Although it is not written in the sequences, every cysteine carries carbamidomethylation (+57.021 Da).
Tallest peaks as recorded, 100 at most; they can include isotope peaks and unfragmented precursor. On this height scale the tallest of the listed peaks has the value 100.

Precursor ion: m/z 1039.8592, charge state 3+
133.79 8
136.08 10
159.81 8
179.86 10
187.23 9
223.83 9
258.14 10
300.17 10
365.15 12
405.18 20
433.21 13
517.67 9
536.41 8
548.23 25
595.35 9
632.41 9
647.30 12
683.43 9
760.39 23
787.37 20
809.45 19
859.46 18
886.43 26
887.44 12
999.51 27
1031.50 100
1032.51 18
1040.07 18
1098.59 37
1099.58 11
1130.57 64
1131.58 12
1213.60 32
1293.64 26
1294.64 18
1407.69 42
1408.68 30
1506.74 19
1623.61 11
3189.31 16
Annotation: 136.08 imm(Y); 258.14 b3; 405.18 b4; 433.21 y3; 548.23 y4; 595.35 int. PGDLVL; 647.30 y5; 760.39 y6; 787.37 b8; 859.46 y7; 886.43 b9; 887.44 b9 M+1; 999.51 b10; 1031.50 y9; 1032.51 y9 M+1; 1098.59 b11; 1099.58 b11 M+1; 1130.57 y10; 1131.58 y10 M+1; 1213.60 b12; 1293.64 y11; 1294.64 y11 M+1; 1407.69 y12; 1506.74 y13
Candidate peptides:
1. VTGM(ox)PGDLVLVDPSTIVNYVGDVLVDEER: firm, 99%
Chemical formula: C136H221N33O48S
Cleavages seen: 17 of 28
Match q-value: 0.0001

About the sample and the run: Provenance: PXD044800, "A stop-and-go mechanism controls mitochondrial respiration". This sample is of Saccharomyces cerevisiae origin. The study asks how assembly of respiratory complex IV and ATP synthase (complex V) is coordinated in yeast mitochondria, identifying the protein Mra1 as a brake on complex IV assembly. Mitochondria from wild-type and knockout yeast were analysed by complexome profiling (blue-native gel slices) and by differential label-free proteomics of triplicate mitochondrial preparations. Experimental condition: material: mitochondria. The proteins underwent trypsin digestion. Tandem mass spectra were obtained on Orbitrap Exploris 480.